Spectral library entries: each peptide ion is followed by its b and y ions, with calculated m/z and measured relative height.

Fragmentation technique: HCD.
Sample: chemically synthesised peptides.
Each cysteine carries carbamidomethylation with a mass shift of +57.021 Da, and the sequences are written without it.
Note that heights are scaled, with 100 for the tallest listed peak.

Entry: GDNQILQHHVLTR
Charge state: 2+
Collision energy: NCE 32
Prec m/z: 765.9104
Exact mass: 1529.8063
173.056   6 [b2], 175.119   19 [y1], 276.167   18 [y2], 287.099   18 [b3], 381.722   6 [y6++], 389.251   32 [y3], 415.157   38 [b4], 445.751   2 [y7++],
488.319   28 [y4], 502.293   11 [y8++], 528.241   20 [b5], 558.835   15 [y9++], 622.865   6 [y10++], 625.378   55 [y5], 641.325   7 [b6], 679.886   24 [y11++],
762.437   71 [y6], 769.384   3 [b7], 890.495   61 [y7], 906.443   11 [b8], 1003.580   100 [y8], 1043.502   12 [b9], 1116.664   32 [y9], 1142.570   7 [b10],
1255.654   4 [b11]

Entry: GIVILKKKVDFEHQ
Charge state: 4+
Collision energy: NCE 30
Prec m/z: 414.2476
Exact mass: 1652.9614
147.076   46 [y1], 171.113   18 [b2], 270.181   9 [b3], 284.135   17 [y2], 413.178   4 [y3], 424.575   14 [y10+++], 451.722   2 [y7++], 462.270   34 [y11+++],
495.293   87 [y12+++], 515.769   22 [y8++], 560.246   12 [y4], 579.817   35 [y9++], 636.359   100 [y10++], 675.273   16 [y5], 692.901   27 [y11++], 774.342   13 [y6],
902.437   12 [y7], 1030.532   9 [y8]

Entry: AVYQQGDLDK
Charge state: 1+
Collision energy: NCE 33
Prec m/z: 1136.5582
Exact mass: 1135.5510
147.113   13 [y1], 171.113   15 [b2], 262.140   27 [y2], 334.176   22 [b3], 375.224   32 [y3], 462.235   25 [b4], 490.251   24 [y4], 547.272   100 [y5],
590.293   19 [b5], 647.315   7 [b6], 675.331   55 [y6], 762.342   21 [b7], 803.389   20 [y7], 875.426   7 [b8], 966.453   69 [y8], 990.453   9 [b9],
1065.521   5 [y9]

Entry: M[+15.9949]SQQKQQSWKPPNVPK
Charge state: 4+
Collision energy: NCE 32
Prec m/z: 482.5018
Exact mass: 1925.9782
147.113   15 [y1], 235.075   9 [b2], 244.166   60 [y2], 326.195   36 [y6++], 343.234   4 [y3], 363.133   7 [b3], 374.176   3 [b6++], 390.242   11 [y7++],
438.206   2 [b7++], 457.277   3 [y4], 479.605   6 [y12+++], 490.910   2 [b12+++], 491.192   5 [b4], 522.291   4 [y13+++], 526.798   19 [y9++], 528.924   2 [b13+++],
554.330   21 [y5], 564.978   2 [y14+++], 590.827   10 [y10++], 593.988   12 [y15+++], 619.287   4 [b5], 651.382   100 [y6], 654.857   3 [y11++], 718.904   6 [y12++],
747.345   3 [b6], 779.477   10 [y7], 782.933   4 [y13++], 792.883   3 [b13++], 965.557   3 [y8], 1052.589   2 [y9]

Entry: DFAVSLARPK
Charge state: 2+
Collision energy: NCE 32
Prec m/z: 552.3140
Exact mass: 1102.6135
147.113   7 [y1], 244.166   9 [y2], 263.103   65 [b2], 334.140   63 [b3], 336.214   3 [y6++], 385.748   5 [y7++], 400.267   6 [y3], 421.266   8 [y8++],
433.208   3 [b4], 471.304   16 [y4], 494.801   4 [y9++], 520.240   1 [b5], 584.388   15 [y5], 671.420   100 [y6], 770.488   39 [y7], 841.525   30 [y8],
860.462   5 [b8], 957.515   4 [b9]

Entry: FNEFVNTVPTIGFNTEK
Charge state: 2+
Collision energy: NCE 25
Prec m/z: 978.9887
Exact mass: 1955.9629
262.119   10 [b2], 377.203   1 [y3], 391.161   20 [b3], 491.246   4 [y4], 538.230   11 [b4], 637.298   9 [b5], 638.314   3 [y5], 695.336   15 [y6],
751.341   3 [b6], 808.420   3 [y7], 852.389   5 [b7], 909.468   2 [y8], 951.457   8 [b8], 1006.520   100 [y9], 1105.589   14 [y10], 1206.636   9 [y11],
1320.679   24 [y12], 1419.748   9 [y13], 1566.816   3 [y14]

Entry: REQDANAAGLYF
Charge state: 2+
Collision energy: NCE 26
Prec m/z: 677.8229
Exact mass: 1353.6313
166.086   6 [y1], 329.150   65 [y2], 393.180   9 [b7++], 428.699   10 [b8++], 442.234   1 [y3], 457.210   28 [b9++], 499.255   1 [y4], 513.752   12 [b10++],
529.237   3 [b4], 570.292   1 [y5], 595.283   3 [b11++], 600.274   2 [b5], 714.317   5 [b6], 785.354   9 [b7], 856.391   16 [b8], 913.412   65 [b9],
1026.496   100 [b10], 1189.560   5 [b11]